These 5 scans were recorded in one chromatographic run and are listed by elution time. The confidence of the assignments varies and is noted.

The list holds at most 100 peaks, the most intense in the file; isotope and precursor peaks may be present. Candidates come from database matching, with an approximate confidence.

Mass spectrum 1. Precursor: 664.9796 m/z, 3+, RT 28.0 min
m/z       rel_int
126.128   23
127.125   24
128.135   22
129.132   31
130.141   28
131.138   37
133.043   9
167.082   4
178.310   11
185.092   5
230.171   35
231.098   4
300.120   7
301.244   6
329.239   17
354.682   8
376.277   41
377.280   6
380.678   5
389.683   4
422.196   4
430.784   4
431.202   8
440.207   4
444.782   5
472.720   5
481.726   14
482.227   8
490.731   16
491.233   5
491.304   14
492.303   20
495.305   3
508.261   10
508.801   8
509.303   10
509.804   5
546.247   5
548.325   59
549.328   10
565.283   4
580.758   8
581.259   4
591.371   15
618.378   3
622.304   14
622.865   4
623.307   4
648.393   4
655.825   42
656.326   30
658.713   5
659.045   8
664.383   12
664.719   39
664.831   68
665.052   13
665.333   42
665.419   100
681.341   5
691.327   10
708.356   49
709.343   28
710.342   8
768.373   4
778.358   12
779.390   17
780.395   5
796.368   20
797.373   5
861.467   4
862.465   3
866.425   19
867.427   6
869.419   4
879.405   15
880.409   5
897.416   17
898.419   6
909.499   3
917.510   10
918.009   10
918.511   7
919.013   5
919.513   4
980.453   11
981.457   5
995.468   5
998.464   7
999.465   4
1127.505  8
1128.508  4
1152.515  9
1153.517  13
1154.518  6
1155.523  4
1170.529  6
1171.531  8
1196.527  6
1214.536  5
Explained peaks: 548.325 (y3); 708.356 (y4); 376.277 (y1); 131.138 (reporter ion); 230.171 (tag ion); 129.132 (reporter ion); 130.141 (reporter ion); 709.343 (b5); 127.125 (reporter ion); 126.128 (reporter ion); 128.135 (reporter ion); 796.368 (b6); 866.425 (y6); 779.390 (y5); 897.416 (b7); 879.405 (b7-H2O); 491.304 (y2); 622.304 (b4); 778.358 (b6-H2O); 980.453 (b8-H2O); 508.261 (b2); 691.327 (b5-H2O); 549.328 (y3 13C); 133.043 (imm. C(cam)); 710.342 (b5 13C); 354.682 (y4^2); 1127.505 (b9); 998.464 (b8); 867.427 (y6 13C); 898.419 (b7 13C); 1196.527 (b10-H2O); 377.280 (y1 13C); 780.395 (y5 13C); 995.468 (y7); 1214.536 (b10); 981.457 (b8-H2O 13C); 880.409 (b7-H2O 13C); 797.373 (b6 13C); 681.341 (a5); 231.098 (internal TE); 1128.508 (b9 13C); 869.419 (a7); 768.373 (a6); 565.283 (b3); 999.465 (b8 13C); 623.307 (b4 13C)
Peptide call: [+229.1629]-YN[+0.9840]GGSSTTESAC[+57.0215]GDK[+229.1629]
How sure: 99%
PTMs: a TMT 6/10/11-plex tag on the N-terminus, deamidation on N2, carbamidomethylation on C12 and a TMT 6/10/11-plex tag on K15
Precursor mass error: +1.1 ppm
Explained intensity: 50%
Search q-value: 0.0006
Precursor neutral mass: 1991.917 Da

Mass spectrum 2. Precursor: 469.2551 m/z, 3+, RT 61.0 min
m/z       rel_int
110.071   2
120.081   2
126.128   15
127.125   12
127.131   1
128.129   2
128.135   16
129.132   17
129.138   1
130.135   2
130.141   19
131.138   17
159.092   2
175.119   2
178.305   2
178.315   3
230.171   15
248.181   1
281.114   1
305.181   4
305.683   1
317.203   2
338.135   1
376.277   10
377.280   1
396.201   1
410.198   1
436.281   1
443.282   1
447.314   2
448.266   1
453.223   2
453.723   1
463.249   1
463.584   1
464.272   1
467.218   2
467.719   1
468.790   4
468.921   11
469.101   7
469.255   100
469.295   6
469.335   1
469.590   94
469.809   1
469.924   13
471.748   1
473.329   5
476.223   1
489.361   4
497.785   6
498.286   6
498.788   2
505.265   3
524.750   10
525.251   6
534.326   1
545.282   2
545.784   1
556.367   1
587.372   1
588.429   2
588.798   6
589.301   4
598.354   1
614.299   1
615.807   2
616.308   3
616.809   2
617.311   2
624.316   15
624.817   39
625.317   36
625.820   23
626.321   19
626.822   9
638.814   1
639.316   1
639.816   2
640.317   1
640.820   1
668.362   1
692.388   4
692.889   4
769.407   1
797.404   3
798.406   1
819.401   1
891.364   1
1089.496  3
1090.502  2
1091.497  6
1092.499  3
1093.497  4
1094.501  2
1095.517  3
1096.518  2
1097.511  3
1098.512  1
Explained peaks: 469.255 (parent^3); 469.590 (parent^3 13C); 130.141 (reporter ion); 131.138 (reporter ion); 129.132 (reporter ion); 128.135 (reporter ion); 230.171 (tag ion); 126.128 (reporter ion); 469.924 (parent^3 13C2); 127.125 (reporter ion); 376.277 (y1); 473.329 (y2); 120.081 (imm. F); 317.203 (b1); 130.135 (reporter ion); 545.282 (y7^2); 128.129 (reporter ion); 129.138 (reporter ion); 436.281 (a2); 377.280 (y1 13C); 463.249 (parent-H2O^3); 587.372 (y3); 545.784 (y7^2 13C); 668.362 (b4); 464.272 (b2); 471.748 (y6^2); 127.131 (reporter ion); 463.584 (parent-H2O^3 13C)
Peptide call: [+229.1629]-SFFGENPK[+229.1629] with a sodium ion in place of a proton (+21.982 Da) (unlocalised)
How sure: 40%
Precursor neutral mass: 1404.743 Da

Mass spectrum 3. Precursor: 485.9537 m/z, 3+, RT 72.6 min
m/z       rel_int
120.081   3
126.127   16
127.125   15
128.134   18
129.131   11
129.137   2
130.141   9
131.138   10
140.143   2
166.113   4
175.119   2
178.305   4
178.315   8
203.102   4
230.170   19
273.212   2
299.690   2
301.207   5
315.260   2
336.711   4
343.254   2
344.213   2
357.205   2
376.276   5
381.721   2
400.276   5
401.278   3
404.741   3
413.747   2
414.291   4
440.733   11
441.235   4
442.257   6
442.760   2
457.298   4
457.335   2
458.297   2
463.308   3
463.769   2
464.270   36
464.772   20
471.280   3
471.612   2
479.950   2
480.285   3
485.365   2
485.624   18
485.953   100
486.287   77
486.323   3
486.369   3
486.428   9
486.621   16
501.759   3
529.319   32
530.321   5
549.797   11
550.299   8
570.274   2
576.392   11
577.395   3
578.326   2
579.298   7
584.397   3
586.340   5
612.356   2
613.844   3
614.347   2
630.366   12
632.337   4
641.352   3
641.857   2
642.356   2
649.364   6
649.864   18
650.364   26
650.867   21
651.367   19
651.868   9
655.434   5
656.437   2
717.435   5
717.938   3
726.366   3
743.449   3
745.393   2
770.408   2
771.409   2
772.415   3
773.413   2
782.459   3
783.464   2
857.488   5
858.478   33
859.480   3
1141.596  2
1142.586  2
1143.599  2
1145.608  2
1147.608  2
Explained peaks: 485.953 (parent^3); 486.287 (parent^3 13C); 464.270 (y6^2); 529.319 (b3); 464.772 (y6^2 13C); 230.170 (tag ion); 128.134 (reporter ion); 126.127 (reporter ion); 127.125 (reporter ion); 630.366 (b4); 129.131 (reporter ion); 576.392 (y3); 131.138 (reporter ion); 130.141 (reporter ion); 530.321 (b3 13C); 301.207 (b1); 376.276 (y1); 414.291 (b2); 743.449 (b5); 480.285 (parent-H2O^3 13C); 577.395 (y3 13C); 404.741 (y5-H2O^2); 463.308 (y2); 612.356 (b4-H2O); 479.950 (parent-H2O^3); 357.205 (y4^2); 273.212 (a1); 129.137 (reporter ion); 413.747 (y5^2); 578.326 (y8^2)
Peptide call: [+229.1629]-ALDTLDLSK[+229.1629] with a sodium ion in place of a proton (+21.982 Da) (unlocalised)
How sure: 90%
Precursor neutral mass: 1454.839 Da

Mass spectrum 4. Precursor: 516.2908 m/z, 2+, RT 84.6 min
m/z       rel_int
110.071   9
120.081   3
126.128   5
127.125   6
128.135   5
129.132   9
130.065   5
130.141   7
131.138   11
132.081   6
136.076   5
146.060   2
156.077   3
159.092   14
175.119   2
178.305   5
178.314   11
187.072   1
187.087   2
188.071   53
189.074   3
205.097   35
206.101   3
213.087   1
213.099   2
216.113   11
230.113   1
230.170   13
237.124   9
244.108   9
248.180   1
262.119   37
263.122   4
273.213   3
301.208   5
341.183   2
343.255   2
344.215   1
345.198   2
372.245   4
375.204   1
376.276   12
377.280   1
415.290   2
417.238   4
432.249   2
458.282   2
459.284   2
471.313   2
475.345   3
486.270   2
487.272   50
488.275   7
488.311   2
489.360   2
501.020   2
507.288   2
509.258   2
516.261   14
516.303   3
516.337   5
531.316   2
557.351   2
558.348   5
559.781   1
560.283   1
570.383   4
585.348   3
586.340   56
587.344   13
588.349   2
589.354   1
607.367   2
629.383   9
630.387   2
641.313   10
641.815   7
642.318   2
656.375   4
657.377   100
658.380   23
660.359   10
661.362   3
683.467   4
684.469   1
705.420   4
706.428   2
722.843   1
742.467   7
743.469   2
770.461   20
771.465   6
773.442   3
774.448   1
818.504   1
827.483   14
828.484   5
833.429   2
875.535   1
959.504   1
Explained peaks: 657.377 (b5); 586.340 (b4); 487.272 (b3); 262.119 (y2); 205.097 (y1); 658.380 (b5 13C); 770.461 (b6); 159.092 (imm. W); 827.483 (b7); 587.344 (b4 13C); 230.170 (tag ion); 131.138 (reporter ion); 629.383 (a5); 244.108 (y2-H2O); 129.132 (reporter ion); 488.275 (b3 13C); 742.467 (a6); 130.141 (reporter ion); 127.125 (reporter ion); 771.465 (b6 13C); 128.135 (reporter ion); 301.208 (b1); 558.348 (a4); 126.128 (reporter ion); 828.484 (b7 13C); 263.122 (y2 13C); 372.245 (b2); 206.101 (y1 13C); 273.213 (a1); 507.288 (parent-H2O^2); 630.387 (a5 13C); 187.087 (y1-H2O); 743.469 (a6 13C); 588.349 (b4 13C2); 375.204 (y3); 187.072 (internal AD)
Peptide call: [+229.1629]-AADVALGW
How sure: 99%
PTMs: a TMT 6/10/11-plex tag on the N-terminus
Precursor mass error: +1.9 ppm
Explained intensity: 64%
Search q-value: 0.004
Precursor neutral mass: 1030.567 Da

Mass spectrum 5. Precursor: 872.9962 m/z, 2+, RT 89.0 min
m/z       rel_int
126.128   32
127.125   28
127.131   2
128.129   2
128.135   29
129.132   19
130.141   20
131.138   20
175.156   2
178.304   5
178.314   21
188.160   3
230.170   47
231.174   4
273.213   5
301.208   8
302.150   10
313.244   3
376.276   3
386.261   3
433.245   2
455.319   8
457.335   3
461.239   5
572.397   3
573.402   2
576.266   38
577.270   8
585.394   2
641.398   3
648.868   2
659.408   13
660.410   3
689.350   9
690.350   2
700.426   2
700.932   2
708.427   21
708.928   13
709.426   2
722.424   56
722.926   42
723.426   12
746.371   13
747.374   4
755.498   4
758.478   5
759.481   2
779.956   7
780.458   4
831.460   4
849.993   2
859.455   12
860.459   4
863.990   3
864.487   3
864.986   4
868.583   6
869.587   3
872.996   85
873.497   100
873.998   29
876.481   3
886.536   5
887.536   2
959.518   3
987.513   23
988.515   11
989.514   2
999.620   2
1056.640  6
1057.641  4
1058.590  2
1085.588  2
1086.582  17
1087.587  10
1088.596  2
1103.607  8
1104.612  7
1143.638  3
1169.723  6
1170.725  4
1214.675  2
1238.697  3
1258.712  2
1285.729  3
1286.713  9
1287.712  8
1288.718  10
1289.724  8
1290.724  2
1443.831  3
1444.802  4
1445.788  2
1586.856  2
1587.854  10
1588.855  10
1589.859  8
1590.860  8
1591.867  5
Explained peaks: 873.497 (parent^2 13C); 872.996 (parent^2); 722.424 (b9^2); 230.170 (tag ion); 722.926 (b9^2 13C); 576.266 (b3); 126.128 (reporter ion); 128.135 (reporter ion); 873.998 (parent^2 13C2); 127.125 (reporter ion); 987.513 (b7); 131.138 (reporter ion); 130.141 (reporter ion); 129.132 (reporter ion); 1086.582 (b8); 746.371 (b5); 659.408 (y3); 723.426 (b9^2 13C2); 859.455 (b6); 988.515 (b7 13C); 302.150 (y2); 1087.587 (b8 13C); 689.350 (b4); 455.319 (internal K[+229.1629]P); 301.208 (b1); 577.270 (b3 13C); 1169.723 (y8); 1056.640 (y7); 758.478 (y4); 273.213 (a1); 886.536 (y5); 461.239 (b2); 1170.725 (y8 13C); 860.459 (b6 13C); 1057.641 (y7 13C); 864.986 (parent-NH3^2 13C); 747.374 (b5 13C); 231.174 (tag ion 13C); 831.460 (a6); 959.518 (a7); 457.335 (internal VK[+229.1629]); 864.487 (parent-NH3^2); 660.410 (y3 13C); 641.398 (y3-H2O); 1443.831 (b9); 863.990 (parent-H2O^2); 690.350 (b4 13C); 759.481 (y4 13C); 1058.590 (a8); 887.536 (y5 13C); 127.131 (reporter ion); 1088.596 (b8 13C2); 999.620 (y6); 128.129 (reporter ion); 989.514 (b7 13C2); 433.245 (a2); 585.394 (internal QVK[+229.1629])
Peptide call: [+229.1629]-AC[+57.0215]DLGLQVK[+229.1629]PW
How sure: 99%
PTMs: a TMT 6/10/11-plex tag on the N-terminus, carbamidomethylation on C2 and a TMT 6/10/11-plex tag on K9
Precursor mass error: +1.8 ppm
Explained intensity: 77%
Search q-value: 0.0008
Precursor neutral mass: 1743.978 Da

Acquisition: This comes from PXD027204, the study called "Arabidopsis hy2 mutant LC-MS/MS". The sample analysed here came from Arabidopsis thaliana. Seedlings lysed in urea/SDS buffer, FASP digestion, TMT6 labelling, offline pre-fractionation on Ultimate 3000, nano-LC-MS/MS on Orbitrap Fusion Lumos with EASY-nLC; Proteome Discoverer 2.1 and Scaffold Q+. Digestion enzyme: trypsin. Acquisition: HCD on Orbitrap Fusion Lumos.